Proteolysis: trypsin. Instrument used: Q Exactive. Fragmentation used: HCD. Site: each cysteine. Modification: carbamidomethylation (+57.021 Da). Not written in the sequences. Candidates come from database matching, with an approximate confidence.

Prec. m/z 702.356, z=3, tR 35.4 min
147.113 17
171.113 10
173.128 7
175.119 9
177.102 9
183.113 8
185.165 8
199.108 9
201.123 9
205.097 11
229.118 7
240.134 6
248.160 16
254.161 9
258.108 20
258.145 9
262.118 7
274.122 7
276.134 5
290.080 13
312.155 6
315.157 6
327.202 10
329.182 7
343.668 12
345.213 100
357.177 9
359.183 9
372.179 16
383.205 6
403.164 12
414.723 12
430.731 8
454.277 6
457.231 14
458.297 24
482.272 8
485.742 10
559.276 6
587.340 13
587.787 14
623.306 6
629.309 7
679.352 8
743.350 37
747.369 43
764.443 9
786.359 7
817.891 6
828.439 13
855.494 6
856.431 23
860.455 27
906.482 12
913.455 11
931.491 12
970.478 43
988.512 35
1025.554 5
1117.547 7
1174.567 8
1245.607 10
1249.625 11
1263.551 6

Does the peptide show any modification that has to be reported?
Yes, the peptide is modified: oxidation on M5.

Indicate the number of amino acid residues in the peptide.
Residue count: 20.

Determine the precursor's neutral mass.
A neutral mass of 2104.046 Da follows from (m/z − 1.00728) × 3.

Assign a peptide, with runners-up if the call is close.
RPEVM(+15.99)GGIGGFGALCELPTK (confident, 99%)

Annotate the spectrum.
y(1) +K: 147.113
y(2) +T: 248.160
y(3) +P: 345.213
y(4) +L: 458.297
y(5) +E: 587.340
y(6) +C: 747.369
y(7) +L: 860.455
y(7)^2: 430.731
y(8) +A: 931.491
y(9) +G: 988.512
y(12) +GGF: 1249.625
b(2) +RP: 254.161
b(3) +E: 383.205
b(4) +V: 482.272
b(5) +M(+15.99): 629.309
b(5)^2: 315.157
b(6)^2 +G: 343.668
b(7) +G: 743.350
b(7)^2: 372.179
b(8) +I: 856.431
b(9) +G: 913.455
b(9)^2: 457.231
b(10) +G: 970.478
b(10)^2: 485.742
b(11) +F: 1117.547
b(11)^2: 559.276
b(12) +G: 1174.567
b(12)^2: 587.787
b(13) +A: 1245.607
b(13)^2: 623.306
y(3)-18: 327.202
b(7)-64: 679.352
b(10)-64: 906.482
a(4): 454.277
a(8): 828.439
GI internal: 171.113
GF-28 internal: 177.102
PT internal: 199.108
EV-28 internal: 201.123
GF internal: 205.097
EV internal: 229.118
GGF internal: 262.118
LC internal: 274.122
FGA internal: 276.134
CE internal: 290.080
LCE internal: 403.164

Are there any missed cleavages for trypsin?
None.

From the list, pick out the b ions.
b2, b3, b4, b5, b6, b7, b8, b9, b10, b11, b12 and b13.